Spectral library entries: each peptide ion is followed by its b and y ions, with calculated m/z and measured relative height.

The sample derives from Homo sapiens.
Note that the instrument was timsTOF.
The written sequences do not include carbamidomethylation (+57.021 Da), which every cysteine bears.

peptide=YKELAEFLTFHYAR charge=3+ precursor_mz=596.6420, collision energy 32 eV
mass_to_charge: 292.17; y: 41; ion: b2
mass_to_charge: 421.21; y: 32; ion: b3
mass_to_charge: 454.24; y: 52; ion: y7^2
mass_to_charge: 527.78; y: 61; ion: y8^2
mass_to_charge: 546.28; y: 93; ion: y4
mass_to_charge: 548.29; y: 34; ion: b9^2
mass_to_charge: 627.82; y: 61; ion: y10^2
mass_to_charge: 684.36; y: 100; ion: y11^2
mass_to_charge: 693.35; y: 36; ion: y5
mass_to_charge: 748.88; y: 33; ion: y12^2
mass_to_charge: 794.39; y: 54; ion: y6
mass_to_charge: 881.44; y: 20; ion: b7
mass_to_charge: 907.48; y: 17; ion: y7
mass_to_charge: 1054.55; y: 58; ion: y8

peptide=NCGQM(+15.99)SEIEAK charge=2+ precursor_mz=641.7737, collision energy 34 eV
mass_to_charge: 218.15; y: 71; ion: y2
mass_to_charge: 275.08; y: 54; ion: b2
mass_to_charge: 332.10; y: 55; ion: b3
mass_to_charge: 347.19; y: 29; ion: y3
mass_to_charge: 460.16; y: 55; ion: b4
mass_to_charge: 460.28; y: 84; ion: y4
mass_to_charge: 589.32; y: 97; ion: y5
mass_to_charge: 607.20; y: 62; ion: b5
mass_to_charge: 676.35; y: 100; ion: y6
mass_to_charge: 694.23; y: 35; ion: b6
mass_to_charge: 823.27; y: 57; ion: b7
mass_to_charge: 823.39; y: 65; ion: y7
mass_to_charge: 936.35; y: 28; ion: b8
mass_to_charge: 951.45; y: 24; ion: y8
mass_to_charge: 1008.47; y: 89; ion: y9
mass_to_charge: 1065.40; y: 65; ion: b9
mass_to_charge: 1136.43; y: 22; ion: b10
mass_to_charge: 1168.50; y: 31; ion: y10

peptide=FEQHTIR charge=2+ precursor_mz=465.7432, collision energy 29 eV
mass_to_charge: 288.20; y: 41; ion: y2
mass_to_charge: 389.25; y: 29; ion: y3
mass_to_charge: 526.31; y: 82; ion: y4
mass_to_charge: 542.24; y: 33; ion: b4
mass_to_charge: 643.28; y: 22; ion: b5
mass_to_charge: 756.37; y: 50; ion: b6
mass_to_charge: 783.41; y: 100; ion: y6

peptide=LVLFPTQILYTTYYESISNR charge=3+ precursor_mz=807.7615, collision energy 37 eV
mass_to_charge: 289.16; y: 44; ion: y2
mass_to_charge: 326.24; y: 42; ion: b3
mass_to_charge: 376.19; y: 87; ion: y3
mass_to_charge: 473.31; y: 73; ion: b4
mass_to_charge: 489.28; y: 21; ion: y4
mass_to_charge: 516.24; y: 49; ion: y8^2
mass_to_charge: 570.36; y: 34; ion: b5
mass_to_charge: 576.31; y: 71; ion: y5
mass_to_charge: 671.41; y: 32; ion: b6
mass_to_charge: 705.35; y: 50; ion: y6
mass_to_charge: 799.47; y: 34; ion: b7
mass_to_charge: 868.42; y: 100; ion: y7
mass_to_charge: 912.56; y: 41; ion: b8
mass_to_charge: 974.99; y: 46; ion: y16^2
mass_to_charge: 1025.64; y: 47; ion: b9
mass_to_charge: 1031.48; y: 55; ion: y8
mass_to_charge: 1048.52; y: 79; ion: y17^2
mass_to_charge: 1132.53; y: 50; ion: y9
mass_to_charge: 1188.70; y: 38; ion: b10
mass_to_charge: 1233.57; y: 47; ion: y10
mass_to_charge: 1289.75; y: 69; ion: b11
mass_to_charge: 1396.64; y: 29; ion: y11
mass_to_charge: 1622.81; y: 21; ion: y13

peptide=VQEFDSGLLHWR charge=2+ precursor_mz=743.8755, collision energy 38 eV
mass_to_charge: 228.13; y: 45; ion: b2
mass_to_charge: 357.18; y: 70; ion: b3
mass_to_charge: 361.20; y: 83; ion: y2
mass_to_charge: 498.26; y: 66; ion: y3
mass_to_charge: 611.34; y: 73; ion: y4
mass_to_charge: 619.27; y: 21; ion: b5
mass_to_charge: 706.30; y: 40; ion: b6
mass_to_charge: 724.43; y: 40; ion: y5
mass_to_charge: 781.45; y: 100; ion: y6
mass_to_charge: 868.48; y: 20; ion: y7
mass_to_charge: 876.41; y: 34; ion: b8
mass_to_charge: 983.51; y: 51; ion: y8
mass_to_charge: 989.49; y: 33; ion: b9
mass_to_charge: 1126.55; y: 36; ion: b10
mass_to_charge: 1130.57; y: 88; ion: y9
mass_to_charge: 1259.62; y: 24; ion: y10

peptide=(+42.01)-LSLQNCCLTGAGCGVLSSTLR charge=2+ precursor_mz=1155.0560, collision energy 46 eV
mass_to_charge: 389.25; y: 85; ion: y3
mass_to_charge: 476.28; y: 92; ion: y4
mass_to_charge: 484.28; y: 57; ion: b4
mass_to_charge: 563.31; y: 83; ion: y5
mass_to_charge: 598.32; y: 77; ion: b5
mass_to_charge: 676.40; y: 54; ion: y6
mass_to_charge: 758.35; y: 44; ion: b6
mass_to_charge: 775.47; y: 37; ion: y7
mass_to_charge: 832.49; y: 43; ion: y8
mass_to_charge: 1031.46; y: 39; ion: b8
mass_to_charge: 1049.54; y: 76; ion: y10
mass_to_charge: 1120.58; y: 52; ion: y11
mass_to_charge: 1132.51; y: 62; ion: b9
mass_to_charge: 1177.60; y: 100; ion: y12
mass_to_charge: 1260.57; y: 49; ion: b11
mass_to_charge: 1278.65; y: 51; ion: y13
mass_to_charge: 1317.59; y: 32; ion: b12
mass_to_charge: 1391.73; y: 33; ion: y14
mass_to_charge: 1551.76; y: 23; ion: y15

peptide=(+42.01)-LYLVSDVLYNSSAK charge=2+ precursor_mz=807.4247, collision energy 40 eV
mass_to_charge: 305.18; y: 39; ion: y3
mass_to_charge: 319.17; y: 78; ion: b2
mass_to_charge: 392.21; y: 77; ion: y4
mass_to_charge: 432.25; y: 74; ion: b3
mass_to_charge: 506.26; y: 83; ion: y5
mass_to_charge: 531.32; y: 39; ion: b4
mass_to_charge: 618.35; y: 32; ion: b5
mass_to_charge: 669.32; y: 100; ion: y6
mass_to_charge: 733.38; y: 62; ion: b6
mass_to_charge: 782.40; y: 70; ion: y7
mass_to_charge: 832.45; y: 30; ion: b7
mass_to_charge: 881.47; y: 64; ion: y8
mass_to_charge: 945.53; y: 28; ion: b8
mass_to_charge: 996.50; y: 37; ion: y9
mass_to_charge: 1083.53; y: 64; ion: y10
mass_to_charge: 1182.60; y: 48; ion: y11
mass_to_charge: 1295.68; y: 41; ion: y12

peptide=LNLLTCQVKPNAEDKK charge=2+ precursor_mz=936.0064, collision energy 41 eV
mass_to_charge: 341.22; y: 100; ion: b3
mass_to_charge: 390.23; y: 46; ion: y3
mass_to_charge: 555.35; y: 59; ion: b5
mass_to_charge: 801.41; y: 50; ion: y7
mass_to_charge: 929.51; y: 59; ion: y8
mass_to_charge: 942.51; y: 37; ion: b8
mass_to_charge: 1028.57; y: 54; ion: y9
mass_to_charge: 1070.60; y: 24; ion: b9
mass_to_charge: 1281.70; y: 39; ion: b11
mass_to_charge: 1417.71; y: 36; ion: y12
mass_to_charge: 1596.81; y: 52; ion: b14